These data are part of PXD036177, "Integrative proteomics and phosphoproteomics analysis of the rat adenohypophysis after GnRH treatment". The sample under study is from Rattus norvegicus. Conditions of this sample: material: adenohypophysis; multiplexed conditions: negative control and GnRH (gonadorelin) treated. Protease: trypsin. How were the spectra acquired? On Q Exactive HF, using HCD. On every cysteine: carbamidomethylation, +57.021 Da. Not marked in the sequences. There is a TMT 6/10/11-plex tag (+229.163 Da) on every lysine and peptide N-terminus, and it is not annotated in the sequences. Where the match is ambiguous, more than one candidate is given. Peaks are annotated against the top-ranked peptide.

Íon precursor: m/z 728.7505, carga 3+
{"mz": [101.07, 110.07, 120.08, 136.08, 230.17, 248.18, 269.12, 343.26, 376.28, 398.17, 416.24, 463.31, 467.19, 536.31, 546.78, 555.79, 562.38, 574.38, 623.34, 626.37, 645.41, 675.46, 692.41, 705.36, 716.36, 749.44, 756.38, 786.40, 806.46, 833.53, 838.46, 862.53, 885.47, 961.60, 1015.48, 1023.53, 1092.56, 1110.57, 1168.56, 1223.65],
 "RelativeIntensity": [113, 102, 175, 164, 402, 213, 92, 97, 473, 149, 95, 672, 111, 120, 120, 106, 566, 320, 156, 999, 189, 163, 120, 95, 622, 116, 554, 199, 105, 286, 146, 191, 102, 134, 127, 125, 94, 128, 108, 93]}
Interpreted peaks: 101.07 = immonium Q, 230.17 = cleaved tag, 376.28 = y1, 398.17 = int PDGQ, 416.24 = b2, 463.31 = y2, 562.38 = y3, 626.37 = b4, 675.46 = y4, 833.53 = y6, 838.46 = b6, 961.60 = y7, 1023.53 = b8, 1092.56 = b9-H2O, 1110.57 = b9, 1223.65 = b10
Putative peptide: DAPLPDGQSLQGTLVSK, very strong, 99%
Modified residues: only the fixed ones
Elemental formula: C90[13C]8H164N22[15N]2O31
Mass error: +4.3 ppm
Explained intensity: 52%
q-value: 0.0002
Organism: Rattus norvegicus
Order not fixed by the main ion series: D1-A2, P3-L4, P5-D6, G7-Q8, G12-T13